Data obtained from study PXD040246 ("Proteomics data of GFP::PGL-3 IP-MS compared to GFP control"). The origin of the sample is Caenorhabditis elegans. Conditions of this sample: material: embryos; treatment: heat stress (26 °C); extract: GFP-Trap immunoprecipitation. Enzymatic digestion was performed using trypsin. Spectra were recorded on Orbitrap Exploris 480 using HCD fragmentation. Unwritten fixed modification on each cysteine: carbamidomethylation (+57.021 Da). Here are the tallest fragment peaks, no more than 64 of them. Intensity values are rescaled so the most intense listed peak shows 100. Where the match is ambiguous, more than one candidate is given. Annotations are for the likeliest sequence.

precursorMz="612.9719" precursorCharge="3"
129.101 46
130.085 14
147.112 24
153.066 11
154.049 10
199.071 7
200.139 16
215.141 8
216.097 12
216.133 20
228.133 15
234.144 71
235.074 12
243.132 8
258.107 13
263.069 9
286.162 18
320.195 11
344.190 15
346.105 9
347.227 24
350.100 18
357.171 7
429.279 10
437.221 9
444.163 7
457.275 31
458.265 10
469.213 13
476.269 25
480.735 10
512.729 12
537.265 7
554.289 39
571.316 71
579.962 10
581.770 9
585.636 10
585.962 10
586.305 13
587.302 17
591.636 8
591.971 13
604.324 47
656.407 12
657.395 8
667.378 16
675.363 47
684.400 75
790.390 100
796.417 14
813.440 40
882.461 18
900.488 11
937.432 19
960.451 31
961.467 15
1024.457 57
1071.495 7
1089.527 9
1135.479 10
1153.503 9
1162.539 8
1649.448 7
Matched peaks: 147.112: y1, 234.144: y2, 347.227: y3, 476.269: y4, 604.324: y5, 675.363: y6, 790.390: y7, 937.432: y8, 469.213: y8^2, 1024.457: y9, 512.729: y9^2, 1153.503: y10, 216.133: b2, 344.190: b3, 457.275: b4, 571.316: b5, 286.162: b5^2, 684.400: b6, 813.440: b7, 1162.539: b10, 581.770: b10^2, 129.101: y1-18, 130.085: y1-17, 587.302: y5-17, 480.735: y9-64^2, 1135.479: y10-18, 554.289: b5-17, 667.378: b6-17, 796.417: b7-17, 882.461: b8-18, 429.279: a4, 656.407: a6, 591.636: parent-64^3, 200.139: int. IN-28, 216.097: int. SQ, 228.133: int. IN, 235.074: int. SM(+15.99), 243.132: int. IE, 258.107: int. QE, 263.069: int. M(+15.99)D, 350.100: int. SM(+15.99)D, 591.971: parent-64^3 iso1
Candidate sequences:
* KSQINIESM(+15.99)DAQEISK (99%)
Mods: oxidation on M9; Backbone bonds with an ion: 14 of 15; Protein: DnaJ homolog subfamily C member 10 (dnj-27, Q9XWE1); Protein positions: 309-324; Species: Caenorhabditis elegans; Observed mass: 1835.894 Da; Order taken from the database: K1-S2